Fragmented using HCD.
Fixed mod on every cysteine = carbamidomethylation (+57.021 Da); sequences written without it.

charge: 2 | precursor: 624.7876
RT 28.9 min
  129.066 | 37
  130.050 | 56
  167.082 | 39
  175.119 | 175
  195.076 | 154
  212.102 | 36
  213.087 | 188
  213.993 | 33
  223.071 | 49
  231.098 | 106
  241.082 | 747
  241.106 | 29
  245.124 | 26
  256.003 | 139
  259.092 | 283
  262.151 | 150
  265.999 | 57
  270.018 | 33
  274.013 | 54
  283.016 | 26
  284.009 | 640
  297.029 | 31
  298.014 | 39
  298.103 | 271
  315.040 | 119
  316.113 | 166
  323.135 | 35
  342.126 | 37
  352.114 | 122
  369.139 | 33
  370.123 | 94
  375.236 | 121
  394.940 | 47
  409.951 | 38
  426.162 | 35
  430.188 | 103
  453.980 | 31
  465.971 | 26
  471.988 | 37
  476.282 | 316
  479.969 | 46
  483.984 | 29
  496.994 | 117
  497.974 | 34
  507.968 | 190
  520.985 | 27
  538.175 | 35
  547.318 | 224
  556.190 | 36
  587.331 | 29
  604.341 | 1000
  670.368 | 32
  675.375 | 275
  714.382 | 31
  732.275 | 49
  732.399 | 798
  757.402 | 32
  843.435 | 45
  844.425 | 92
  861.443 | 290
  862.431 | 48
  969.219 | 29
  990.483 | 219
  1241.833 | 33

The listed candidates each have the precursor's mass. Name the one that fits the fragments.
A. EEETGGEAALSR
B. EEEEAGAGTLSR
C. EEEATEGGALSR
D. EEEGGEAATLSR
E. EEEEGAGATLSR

Option: E; peptide: EEEEGAGATLSR. b and y ions with a match: 7 for A, 9 for B, 6 for C, 8 for D and 11 for E.

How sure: 0.99
Ion assignments: 175.12 is y(1) +R, 262.15 is y(2) +S, 375.24 is y(3) +L, 476.28 is y(4) +T, 547.32 is y(5) +A, 604.34 is y(6) +G, 675.38 is y(7) +A, 732.40 is y(8) +G, 861.44 is y(9) +E, 990.48 is y(10) +E, 259.09 is b(2) +EE, 245.12 is y(2)-NH3, 714.38 is y(8)-H2O, 843.44 is y(9)-H2O, 241.08 is b(2)-H2O, 370.12 is b(3)-H2O, 556.19 is b(5)-H2O, 231.10 is a(2), 129.07 is int. GA, 298.10 is int. EEG-H2O, 316.11 is int. EEG